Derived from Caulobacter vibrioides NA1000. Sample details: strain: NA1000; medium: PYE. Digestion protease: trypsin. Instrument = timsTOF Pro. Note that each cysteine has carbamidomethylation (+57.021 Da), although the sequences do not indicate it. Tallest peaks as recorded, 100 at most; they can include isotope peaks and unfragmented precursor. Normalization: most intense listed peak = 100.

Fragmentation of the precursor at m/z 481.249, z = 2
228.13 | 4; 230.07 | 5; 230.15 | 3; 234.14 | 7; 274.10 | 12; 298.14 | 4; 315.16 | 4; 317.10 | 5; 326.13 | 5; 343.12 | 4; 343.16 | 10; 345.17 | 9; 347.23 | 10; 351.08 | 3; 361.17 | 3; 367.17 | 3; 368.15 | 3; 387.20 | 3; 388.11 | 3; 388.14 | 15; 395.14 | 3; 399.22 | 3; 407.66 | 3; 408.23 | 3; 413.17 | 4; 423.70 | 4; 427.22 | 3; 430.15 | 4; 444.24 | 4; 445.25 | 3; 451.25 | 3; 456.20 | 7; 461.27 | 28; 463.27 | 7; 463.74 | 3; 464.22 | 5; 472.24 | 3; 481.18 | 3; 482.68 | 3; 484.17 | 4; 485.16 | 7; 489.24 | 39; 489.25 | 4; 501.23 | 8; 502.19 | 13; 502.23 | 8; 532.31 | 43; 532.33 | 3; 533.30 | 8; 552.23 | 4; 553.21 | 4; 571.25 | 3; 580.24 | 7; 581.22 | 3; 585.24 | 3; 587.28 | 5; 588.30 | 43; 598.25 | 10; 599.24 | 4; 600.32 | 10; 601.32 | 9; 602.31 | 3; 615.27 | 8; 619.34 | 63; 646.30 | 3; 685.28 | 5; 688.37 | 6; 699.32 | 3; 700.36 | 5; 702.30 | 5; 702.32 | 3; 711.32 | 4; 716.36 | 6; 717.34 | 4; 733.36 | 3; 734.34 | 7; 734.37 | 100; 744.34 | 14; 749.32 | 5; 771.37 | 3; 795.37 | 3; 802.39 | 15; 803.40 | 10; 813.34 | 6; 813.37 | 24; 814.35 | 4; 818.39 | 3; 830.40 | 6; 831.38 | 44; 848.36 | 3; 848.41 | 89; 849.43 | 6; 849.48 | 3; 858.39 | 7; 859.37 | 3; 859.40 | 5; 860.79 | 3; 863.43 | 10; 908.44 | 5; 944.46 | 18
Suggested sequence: LNDSANLSK 99%
Modified residues: none; Chemical formula: C39H68N12O16; Monoisotopic mass: 960.4876 Da; Explained intensity: 51%; Cleavages seen: 7 of 8; Source protein: Beta-barrel assembly machine (BAM) protein BamB (bamB, A0A0H3C8T6); Residues: 392-400; Taxon: Caulobacter vibrioides; Neutral mass: 960.483 Da; Residues the ladder does not order: S8-K9
Peak identities: 228.13 is b2 | 234.14 is y2 | 274.10 is internal-DSA | 315.16 is a3 | 326.13 is b3-17 | 343.16 is b3 | 347.23 is y3 | 388.14 is internal-NDSA | 444.24 is y4-17 | 445.25 is y4-17 13C | 461.27 is y4 | 472.24 is precursor-18^2 | 501.23 is b5 | 532.31 is y5 | 598.25 is b6-17 | 602.31 is y6-17 | 615.27 is b6 | 619.34 is y6 | 711.32 is b7-17 | 716.36 is y7-18 | 717.34 is y7-17 | 734.37 is y7 | 830.40 is y8-18 | 831.38 is y8-17 | 848.41 is y8